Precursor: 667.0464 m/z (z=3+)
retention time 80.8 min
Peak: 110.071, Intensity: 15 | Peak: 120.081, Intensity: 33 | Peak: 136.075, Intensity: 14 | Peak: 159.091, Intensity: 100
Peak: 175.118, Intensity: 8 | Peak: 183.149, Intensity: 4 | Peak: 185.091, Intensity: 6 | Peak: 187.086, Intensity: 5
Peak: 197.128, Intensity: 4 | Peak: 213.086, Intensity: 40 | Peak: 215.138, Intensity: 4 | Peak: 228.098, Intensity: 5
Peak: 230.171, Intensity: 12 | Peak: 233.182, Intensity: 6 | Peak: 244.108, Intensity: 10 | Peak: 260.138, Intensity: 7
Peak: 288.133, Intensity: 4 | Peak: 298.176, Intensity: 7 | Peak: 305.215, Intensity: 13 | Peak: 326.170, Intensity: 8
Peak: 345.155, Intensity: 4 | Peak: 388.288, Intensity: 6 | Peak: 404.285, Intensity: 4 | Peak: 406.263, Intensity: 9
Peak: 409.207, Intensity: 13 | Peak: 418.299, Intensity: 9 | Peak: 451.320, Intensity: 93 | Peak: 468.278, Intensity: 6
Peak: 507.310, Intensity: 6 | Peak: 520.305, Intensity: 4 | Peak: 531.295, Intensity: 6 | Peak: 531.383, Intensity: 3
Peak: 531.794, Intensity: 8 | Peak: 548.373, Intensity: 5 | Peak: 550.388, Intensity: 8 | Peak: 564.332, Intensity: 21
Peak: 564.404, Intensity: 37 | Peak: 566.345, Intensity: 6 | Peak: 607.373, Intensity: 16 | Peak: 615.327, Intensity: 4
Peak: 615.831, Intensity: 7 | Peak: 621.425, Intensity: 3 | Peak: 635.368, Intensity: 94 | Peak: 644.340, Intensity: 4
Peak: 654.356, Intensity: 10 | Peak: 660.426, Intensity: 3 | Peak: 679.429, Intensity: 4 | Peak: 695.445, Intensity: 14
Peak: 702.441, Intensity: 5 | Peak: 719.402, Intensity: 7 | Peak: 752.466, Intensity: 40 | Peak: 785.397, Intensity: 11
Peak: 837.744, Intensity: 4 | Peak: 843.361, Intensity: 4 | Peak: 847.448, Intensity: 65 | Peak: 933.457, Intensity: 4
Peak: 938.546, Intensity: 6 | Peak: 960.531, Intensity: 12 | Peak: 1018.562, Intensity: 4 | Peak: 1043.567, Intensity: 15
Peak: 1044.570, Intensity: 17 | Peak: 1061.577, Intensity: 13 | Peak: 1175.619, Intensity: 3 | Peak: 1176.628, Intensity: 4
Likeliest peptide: (tmtpro)-TTGAPDITWGMLK(tmtpro) 0.99
Mods: a TMTpro tag on the N-terminus and a TMTpro tag on K13; Elemental formula: C78[13C]14H149N17[15N]4O25S; Calculated monoisotopic mass: 1998.1105 Da; Precursor error: +3.4 ppm; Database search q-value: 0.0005; Source protein: Periphilin-1 (PPHLN1, Q8NEY8); Order taken from the database: P5-D6
Marked peaks: 159.091 is immonium W, 635.368 is b4+, 451.320 is y1+, 847.448 is b6+, 752.466 is y4+, 213.086 is int PD, 564.404 is y2+, 564.332 is b3+, 1044.570 is b8-H2O+ isotope, 607.373 is a4+, 1043.567 is b8-H2O+, 695.445 is y3+, 305.215 is intact tag, 1061.577 is b8+, 960.531 is b7+, 244.108 is int WG, 406.263 is b1+, 326.170 is int PDI, 260.138 is int TW-CO, 185.091 is int PD-CO, 507.310 is b2+, 938.546 is y5+, 345.155 is int TWG, 215.138 is int IT, 197.128 is int IT-H2O, 520.305 is y6++, 288.133 is int TW

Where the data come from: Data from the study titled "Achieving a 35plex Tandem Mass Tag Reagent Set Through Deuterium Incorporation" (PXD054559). Taxon: Homo sapiens. The proteins underwent trypsin digestion. Fragmentation by HCD.